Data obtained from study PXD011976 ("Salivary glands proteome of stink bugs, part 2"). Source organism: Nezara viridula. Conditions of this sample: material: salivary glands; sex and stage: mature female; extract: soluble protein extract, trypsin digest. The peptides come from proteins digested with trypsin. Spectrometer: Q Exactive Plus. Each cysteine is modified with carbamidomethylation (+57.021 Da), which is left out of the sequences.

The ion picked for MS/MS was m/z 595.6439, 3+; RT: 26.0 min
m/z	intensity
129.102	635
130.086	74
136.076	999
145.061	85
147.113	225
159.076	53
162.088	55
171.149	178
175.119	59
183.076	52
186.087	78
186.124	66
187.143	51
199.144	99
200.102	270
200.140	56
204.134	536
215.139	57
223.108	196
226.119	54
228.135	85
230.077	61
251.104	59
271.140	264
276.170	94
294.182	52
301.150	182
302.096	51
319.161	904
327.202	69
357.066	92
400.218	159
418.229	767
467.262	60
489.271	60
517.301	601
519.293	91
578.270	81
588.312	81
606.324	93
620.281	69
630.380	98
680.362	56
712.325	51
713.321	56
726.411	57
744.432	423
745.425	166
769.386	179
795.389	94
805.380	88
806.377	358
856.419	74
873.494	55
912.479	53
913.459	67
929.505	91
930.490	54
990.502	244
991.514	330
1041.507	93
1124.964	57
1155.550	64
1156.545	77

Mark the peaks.
129.10 = y1-H2O; 130.09 = y1-NH3; 136.08 = imm Y; 145.06 = int GS; 147.11 = y1; 171.15 = int VV-CO; 186.09 = int GQ; 186.12 = y2-H2O; 199.14 = int VV; 200.14 = int NL-CO; 204.13 = y2; 223.11 = int SY-CO; 228.14 = int NL; 251.10 = int SY; 276.17 = b2; 301.15 = y3-H2O; 319.16 = y3; 327.20 = int NLV; 400.22 = y4-H2O; 418.23 = y4; 517.30 = y5; 519.29 = b5; 578.27 = b11 2+; 588.31 = b6-H2O; 606.32 = b6; 630.38 = y6; 744.43 = y7; 769.39 = b7; 856.42 = b8; 912.48 = y9-NH3; 929.51 = y9; 1041.51 = b10; 1155.55 = b11; 1156.55 = b11 iso1

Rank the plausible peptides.
FKGSVSYSGQNLVVN(deam)GK
Reliability: very strong
Alternative assignments: none found

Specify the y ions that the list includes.
y1, y2, y3, y4, y5, y6, y7 and y9.